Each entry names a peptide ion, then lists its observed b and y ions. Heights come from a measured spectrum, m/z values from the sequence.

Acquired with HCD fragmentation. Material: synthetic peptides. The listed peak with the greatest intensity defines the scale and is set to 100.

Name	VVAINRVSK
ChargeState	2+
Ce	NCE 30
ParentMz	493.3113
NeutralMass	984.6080
    Peak m/z    abundance   annotation
--------------------------------------
     886.547           11           y8
     839.510            4           b8
     787.478          100           y7
     752.478            4           b7
     716.441           19           y6
     653.409            2           b6
     603.357           16           y5
     489.314            2           y4
     443.777           28        y8^2+
     394.243           27        y7^2+
     358.724            2        y6^2+
     327.208            2        b6^2+
     270.181           13           b3
     234.145            6           y2
     199.144           36           b2
     147.113           10           y1
END

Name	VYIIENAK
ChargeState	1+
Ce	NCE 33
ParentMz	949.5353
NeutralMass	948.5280
    Peak m/z    abundance   annotation
--------------------------------------
     850.467            5           y7
     803.430            8           b7
     732.393            3           b6
     687.404           15           y6
     618.350            6           b5
     574.320           32           y5
     489.307           10           b4
     461.235           37           y4
     376.223           63           b3
     332.193           36           y3
     263.139          100           b2
     218.150            9           y2
     147.113            7           y1
END

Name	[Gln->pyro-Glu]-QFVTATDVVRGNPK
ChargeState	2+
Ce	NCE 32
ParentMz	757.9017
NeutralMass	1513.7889
    Peak m/z    abundance   annotation
--------------------------------------
    1271.638           48          b12
    1256.696            2          y12
    1157.627           45          y11
    1100.573            6          b10
    1056.580           57          y10
     985.543           89           y9
     884.495           50           y8
     845.404            1           b8
     769.468           42           y7
     746.336            3           b7
     670.399           27           y6
     631.309            8           b6
     628.852           17       y12^2+
     579.317           77       y11^2+
     571.331           26           y5
     530.261           14           b5
     528.793           33       y10^2+
     493.275           28        y9^2+
     459.224           77           b4
     442.751            5        y8^2+
     415.230           10           y4
     385.238           17        y7^2+
     358.176           48           b3
     259.108            7           b2
     244.166          100           y2
     147.113           19           y1
END

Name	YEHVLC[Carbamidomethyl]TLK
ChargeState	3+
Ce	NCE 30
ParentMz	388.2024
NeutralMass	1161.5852
    Peak m/z    abundance   annotation
--------------------------------------
     733.428           54           y6
     642.325           15           b5
     634.359           62           y5
     529.241           37           b4
     521.275           76           y4
     500.268           24        y8^2+
     435.747           41        y7^2+
     430.172           99           b3
     361.245           34           y3
     260.197           38           y2
     147.113          100           y1
END

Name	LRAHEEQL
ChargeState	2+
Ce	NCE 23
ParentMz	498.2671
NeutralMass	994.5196
    Peak m/z    abundance   annotation
--------------------------------------
     864.432            4           b7
     736.374           29           b6
     726.342            3           y6
     607.331           12           b5
     518.246            2           y4
     478.288           13           b4
     441.725            7        y7^2+
     432.720          100        b7^2+
     389.203            3           y3
     368.690            7        b6^2+
     270.192            2           b2
     260.160           11           y2
     132.102            3           y1
END

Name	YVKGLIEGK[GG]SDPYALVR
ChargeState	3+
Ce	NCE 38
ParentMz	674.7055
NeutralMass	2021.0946
    Peak m/z    abundance   annotation
--------------------------------------
    1348.686            3          y11
    1219.643            5          y10
    1162.621            2           y9
     920.484           22           y8
     880.489            2       y15^2+
     860.488            2           b8
     833.452           10           y7
     803.466            2           b7
     718.425          100           y6
     674.424            3           b6
     621.372           14           y5
     561.340            6           b5
     458.309           16           y4
     448.255            4           b4
     391.234            1           b3
     387.271            6           y3
     359.716            5        y6^2+
     274.187            4           y2
     263.139            4           b2
     175.119           13           y1
END

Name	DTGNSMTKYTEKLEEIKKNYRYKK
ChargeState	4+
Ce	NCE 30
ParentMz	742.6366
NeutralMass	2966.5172
    Peak m/z    abundance   annotation
--------------------------------------
    1181.660            9       y18^2+
    1131.136            7       y17^2+
    1127.668            5           y8
    1067.089           26       y16^2+
     999.573           19           y7
     985.557           19       y15^2+
     941.144            9       b23^3+
     935.033            9       y14^2+
     917.821          100       y22^3+
     898.814           21       y21^3+
     871.478           28           y6
     870.512           16       y13^2+
     860.800           42       y20^3+
     831.789           23       y19^3+
     806.464           49       y12^2+
     788.109           19       y18^3+
     757.436            9           y5
     754.427            7       y17^3+
     749.922           28       y11^2+
     735.351            7       b13^2+
     711.728            9       y16^3+
     699.689            5       b18^3+
     685.401            9       y10^2+
     657.374            5       y15^3+
     623.691            5       y14^3+
     620.880           16        y9^2+
     594.372            2           y4
     580.677            9       y13^3+
     564.338            9        y8^2+
     537.979            2       y12^3+
     500.290           12        y7^2+
     475.178            7           b5
     388.146            7           b4
     275.208            5           y2
     274.103            5           b3
     217.082           42           b2
     147.113           23           y1
END

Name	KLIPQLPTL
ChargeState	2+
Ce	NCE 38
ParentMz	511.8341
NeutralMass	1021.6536
    Peak m/z    abundance   annotation
--------------------------------------
     891.566            2           b8
     693.466           45           b6
     668.398           11           y6
     580.382           42           b5
     443.286           22           y4
     355.270           91           b3
     330.202          100           y3
     290.694            4        b5^2+
     242.186           16           b2
     233.150           38           y2
     132.102           24           y1
END

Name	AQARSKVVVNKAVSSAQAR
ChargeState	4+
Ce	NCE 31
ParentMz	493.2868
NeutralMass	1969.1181
    Peak m/z    abundance   annotation
--------------------------------------
     840.505            2           b8
     789.421           25           y8
     719.928            5       b14^2+
     718.384           43           y7
     676.412            5       b13^2+
     626.878           25       b12^2+
     619.316          100           y6
     615.352           18       y12^2+
     599.343           12       b18^3+
     591.359           22       b11^2+
     565.817           18       y11^2+
     532.284           35           y5
     527.312            5       b10^2+
     516.283           10       y10^2+
     514.273            2           b5
     480.288            5       b14^3+
     459.262            8        y9^2+
     451.277           12       b13^3+
     445.252           25           y4
     420.756            5        b8^2+
     418.254           12       b12^3+
     374.215           18           y3
     371.222           15        b7^2+
     246.156            8           y2
     200.103            2           b2
     175.119           15           y1
END

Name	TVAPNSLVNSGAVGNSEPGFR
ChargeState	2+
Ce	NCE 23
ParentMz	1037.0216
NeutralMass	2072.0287
    Peak m/z    abundance   annotation
--------------------------------------
    1801.883            1          y18
    1597.782            5          b17
    1590.787            2          y16
    1503.755            2          y15
    1390.671           10          y14
    1381.707            2          b15
    1291.603           19          y13
    1210.643            8          b13
    1177.560            8          y12
    1111.574            4          b12
    1090.528            9          y11
    1040.537            1          b11
    1033.506            4          y10
     983.516            4          b10
     962.469            9           y9
     936.964           58       y19^2+
     901.445          100       y18^2+
     896.484            4           b9
     863.401           25           y8
     806.379            3           y7
     782.441            9           b8
     692.336            4           y6
     683.372            7           b7
     605.304            4           y5
     570.288            2           b6
     483.256            2           b5
     476.262           35           y4
     272.160            3           b3
     201.123            3           b2
     175.119            4           y1
END